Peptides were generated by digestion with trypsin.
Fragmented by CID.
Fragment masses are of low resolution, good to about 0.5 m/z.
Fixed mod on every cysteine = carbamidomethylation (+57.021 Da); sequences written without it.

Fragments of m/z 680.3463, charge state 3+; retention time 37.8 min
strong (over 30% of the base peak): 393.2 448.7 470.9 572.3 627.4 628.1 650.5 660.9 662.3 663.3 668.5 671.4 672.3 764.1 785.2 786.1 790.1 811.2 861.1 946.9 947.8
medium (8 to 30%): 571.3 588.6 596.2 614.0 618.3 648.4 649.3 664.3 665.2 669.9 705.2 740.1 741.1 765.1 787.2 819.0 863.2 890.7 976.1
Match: THAVM[+15.9949]AIGVDDQPSNQVLK (highly likely)
Modifications: oxidation on M5; Mass error: +0.8 ppm; Explained intensity: 33%; Bond coverage: 5 of 18; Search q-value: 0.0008; Order not fixed by the main ion series: T1-I7, G8-V9, D10-Q12, P13-V17
Interpreted peaks: [(785.2, "y7"), (393.2, "y7++"), (572.3, "y10++"), (650.5, "y12++"), (740.1, "b7"), (448.7, "b9++"), (628.1, "b12++"), (890.7, "b17++"), (946.9, "b18++"), (786.1, "y7 M+1")]